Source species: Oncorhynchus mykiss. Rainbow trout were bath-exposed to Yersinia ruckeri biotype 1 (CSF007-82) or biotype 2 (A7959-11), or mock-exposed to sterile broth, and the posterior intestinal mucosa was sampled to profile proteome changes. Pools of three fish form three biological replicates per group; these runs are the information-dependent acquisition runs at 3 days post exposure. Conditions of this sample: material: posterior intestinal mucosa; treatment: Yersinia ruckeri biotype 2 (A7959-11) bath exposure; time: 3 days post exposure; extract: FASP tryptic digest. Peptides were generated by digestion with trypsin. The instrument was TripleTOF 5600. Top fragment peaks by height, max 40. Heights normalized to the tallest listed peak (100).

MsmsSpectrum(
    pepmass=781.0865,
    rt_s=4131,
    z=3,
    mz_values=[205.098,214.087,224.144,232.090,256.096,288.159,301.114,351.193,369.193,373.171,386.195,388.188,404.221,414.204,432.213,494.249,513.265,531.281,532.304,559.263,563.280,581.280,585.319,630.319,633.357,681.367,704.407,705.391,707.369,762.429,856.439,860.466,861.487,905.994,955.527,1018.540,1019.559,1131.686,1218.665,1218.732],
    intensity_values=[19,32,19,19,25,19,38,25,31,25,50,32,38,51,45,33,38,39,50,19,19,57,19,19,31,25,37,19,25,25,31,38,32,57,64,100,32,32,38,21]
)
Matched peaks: 532.304 (y5), 633.357 (y6 +T), 704.407 (y7 +A), 1018.540 (y11), 1218.665 (y13 +SL), 905.994 (y18^2), 955.527 (y19^2 +V), 232.090 (b3 +SGS), 432.213 (b5 +SL), 531.281 (b6 +V), 301.114 (b4-H2O), 414.204 (b5-H2O), 513.265 (b6-H2O), 494.249 (int. LWGH)
Sequences that fit:
1. SGSSLVVLWGHSLGTGVATNTAVK (90%)
Formula: C103H169N29O33
Theoretical neutral mass: 2340.2438 Da
Error: -2.6 ppm
Bond coverage: 8 of 23
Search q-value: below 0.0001
Measured neutral mass: 2340.238 Da